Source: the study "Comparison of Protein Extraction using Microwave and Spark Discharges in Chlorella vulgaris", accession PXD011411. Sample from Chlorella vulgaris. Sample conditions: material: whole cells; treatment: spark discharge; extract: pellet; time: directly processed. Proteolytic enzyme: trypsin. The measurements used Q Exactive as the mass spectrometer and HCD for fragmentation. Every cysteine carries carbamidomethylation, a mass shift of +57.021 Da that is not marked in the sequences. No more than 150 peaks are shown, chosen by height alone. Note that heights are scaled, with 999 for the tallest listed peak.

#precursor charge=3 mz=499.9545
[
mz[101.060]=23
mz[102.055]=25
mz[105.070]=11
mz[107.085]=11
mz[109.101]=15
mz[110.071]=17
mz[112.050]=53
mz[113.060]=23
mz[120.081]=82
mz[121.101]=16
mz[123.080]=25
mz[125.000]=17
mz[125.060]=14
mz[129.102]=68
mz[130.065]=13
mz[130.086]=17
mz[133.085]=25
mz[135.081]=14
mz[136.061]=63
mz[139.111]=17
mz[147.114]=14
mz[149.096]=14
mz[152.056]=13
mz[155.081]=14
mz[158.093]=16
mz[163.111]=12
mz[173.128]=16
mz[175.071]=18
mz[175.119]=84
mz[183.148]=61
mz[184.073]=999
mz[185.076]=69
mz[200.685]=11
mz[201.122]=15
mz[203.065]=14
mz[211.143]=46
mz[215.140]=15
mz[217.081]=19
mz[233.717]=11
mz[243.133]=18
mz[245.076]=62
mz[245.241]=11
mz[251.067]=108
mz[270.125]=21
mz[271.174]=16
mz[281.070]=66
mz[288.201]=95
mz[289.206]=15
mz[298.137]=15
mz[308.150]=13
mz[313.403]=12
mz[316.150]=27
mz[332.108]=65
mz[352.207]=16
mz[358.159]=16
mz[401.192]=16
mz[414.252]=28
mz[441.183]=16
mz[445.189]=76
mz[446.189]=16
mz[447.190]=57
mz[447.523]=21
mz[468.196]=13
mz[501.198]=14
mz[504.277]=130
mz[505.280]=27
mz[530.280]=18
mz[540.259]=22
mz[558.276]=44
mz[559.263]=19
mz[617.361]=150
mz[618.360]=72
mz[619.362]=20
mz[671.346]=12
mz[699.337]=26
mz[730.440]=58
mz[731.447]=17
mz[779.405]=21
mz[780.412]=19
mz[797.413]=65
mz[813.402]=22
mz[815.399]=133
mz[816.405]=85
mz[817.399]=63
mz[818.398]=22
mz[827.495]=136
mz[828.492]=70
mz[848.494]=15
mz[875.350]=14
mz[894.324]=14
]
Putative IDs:
* LSDEILPLLSELR (99%)
Elemental formula: C67H116N16O22
Source protein: Mce/MlaD domain-containing protein (D9Q98_003884, A0A9D4YXV5)
Protein positions: 266-278
Organism: Chlorella vulgaris
Residues whose order the peaks leave open: L1-S2, S10-E11
Peak identities: immonium E = 102.055 | y1-NH3 = 158.093 | a2 = 173.128 | y1 = 175.119 | b2 = 201.122 | y2-NH3 = 271.174 | y2 = 288.201 | y2 M+1 = 289.206 | b3-H2O = 298.137 | b3 = 316.150 | int(SDE) = 332.108 | int(DEI) = 358.159 | y7²⁺ = 414.252 | b4 = 445.189 | b4 M+1 = 446.189 | y4 = 504.277 | y4 M+1 = 505.280 | a5 = 530.280 | b5-H2O = 540.259 | b5 = 558.276 | y5 = 617.361 | y5 M+1 = 618.360 | y5 M+2 = 619.362 | y6 = 730.440 | y6 M+1 = 731.447 | y7 = 827.495 | y7 M+1 = 828.492